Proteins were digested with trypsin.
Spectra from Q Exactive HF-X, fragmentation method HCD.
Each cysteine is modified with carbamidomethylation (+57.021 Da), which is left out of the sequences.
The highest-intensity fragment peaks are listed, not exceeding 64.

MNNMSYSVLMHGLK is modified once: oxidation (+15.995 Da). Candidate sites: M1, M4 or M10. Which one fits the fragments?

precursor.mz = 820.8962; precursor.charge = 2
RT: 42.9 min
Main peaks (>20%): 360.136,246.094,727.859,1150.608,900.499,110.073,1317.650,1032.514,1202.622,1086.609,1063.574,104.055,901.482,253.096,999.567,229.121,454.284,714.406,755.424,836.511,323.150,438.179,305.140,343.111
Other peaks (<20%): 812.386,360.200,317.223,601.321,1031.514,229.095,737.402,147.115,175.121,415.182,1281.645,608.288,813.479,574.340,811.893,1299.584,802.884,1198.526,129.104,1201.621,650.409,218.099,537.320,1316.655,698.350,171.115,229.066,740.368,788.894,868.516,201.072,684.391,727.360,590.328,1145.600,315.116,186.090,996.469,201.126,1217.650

Modification site M10, peptide MNNMSYSVLM(ox)HGLK. y6+ at 714.406, y9+ at 1063.574 and y10+ at 1150.608 will fit M10 but will not fit M4. A modification at M10 accounts for b2+ at 246.094, b3+ at 360.136 and y10+ at 1150.608, whereas one at M1 does not.

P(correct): 0.99
Matched peaks:
| m/z | ion |
|---|---|
| 104.06 | immonium M |
| 110.07 | immonium H |
| 129.10 | y1-H2O+ |
| 147.12 | y1+ |
| 171.12 | int(GL) |
| 218.10 | a2+ |
| 229.07 | b2-NH3+ |
| 229.10 | int(NN) |
| 246.09 | b2+ |
| 317.22 | y3+ |
| 343.11 | b3-NH3+ |
| 360.14 | b3+ |
| 360.20 | int(VLM(ox)) |
| 454.28 | y4+ |
| 537.32 | y5-CH4SO+ |
| 601.32 | y5+ |
| 650.41 | y6-CH4SO+ |
| 698.35 | y12++ |
| 714.41 | y6+ |
| 788.89 | prec-CH4SO++ |
| 811.89 | prec-H2O++ |
| 812.39 | prec-NH3++ |
| 813.48 | y7+ |
| 836.51 | y8-CH4SO+ |
| 1063.57 | y9+ |
| 1086.61 | y10-CH4SO+ |
| 1150.61 | y10+ |
| 1217.65 | y11-CH4SO+ |
| 1281.65 | y11+ |